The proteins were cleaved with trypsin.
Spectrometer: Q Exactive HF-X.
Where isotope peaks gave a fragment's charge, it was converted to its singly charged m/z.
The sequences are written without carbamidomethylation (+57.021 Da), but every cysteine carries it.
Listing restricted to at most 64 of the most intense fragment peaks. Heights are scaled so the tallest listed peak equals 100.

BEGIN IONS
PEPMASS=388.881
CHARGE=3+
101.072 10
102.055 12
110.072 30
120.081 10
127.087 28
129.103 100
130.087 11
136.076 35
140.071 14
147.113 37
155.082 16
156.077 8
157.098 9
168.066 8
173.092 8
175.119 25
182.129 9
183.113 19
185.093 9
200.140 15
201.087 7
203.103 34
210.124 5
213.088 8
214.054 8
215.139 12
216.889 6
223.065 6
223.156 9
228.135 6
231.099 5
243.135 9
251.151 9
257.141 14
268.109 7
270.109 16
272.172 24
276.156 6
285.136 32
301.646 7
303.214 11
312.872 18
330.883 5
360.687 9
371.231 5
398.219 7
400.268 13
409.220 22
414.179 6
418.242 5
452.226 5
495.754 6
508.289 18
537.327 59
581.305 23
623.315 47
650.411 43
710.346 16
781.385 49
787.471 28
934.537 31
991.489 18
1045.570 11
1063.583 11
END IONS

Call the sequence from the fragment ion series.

The precursor m/z of 388.881 at charge 3+ translates to a neutral mass of 1163.621 Da.

y series, read from the C-terminus, beginning at water plus a proton (19.018):
y1 175.119: +156.101 = R
y2 272.172: +97.053 = P
y3 400.268: +128.096 = K
y4 537.327: +137.059 = H
y5 650.411: +113.084 = L/I
y6 787.471: +137.060 = H
y7 934.537: +147.066 = F
y8 1063.583: +129.046 = E
From the last y ion to the whole peptide (MH+): 101.05 = T

Peptide match TEFHIHKPR; calc. mass 1163.620 Da. The steps do not tell L from I, so the letters chosen there are not shown by the ladders.

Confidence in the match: 0.99
Labelled peaks: 102.055 (imm. E), 110.072 (imm. H), 120.081 (imm. F), 175.119 (y1), 203.103 (a2), 213.088 (b2-H2O), 231.099 (b2), 272.172 (y2), 398.219 (int(FHI)), 400.268 (y3), 414.179 (int(EFH)), 537.327 (y4), 650.411 (y5), 787.471 (y6), 934.537 (y7), 1045.570 (y8-H2O), 1063.583 (y8)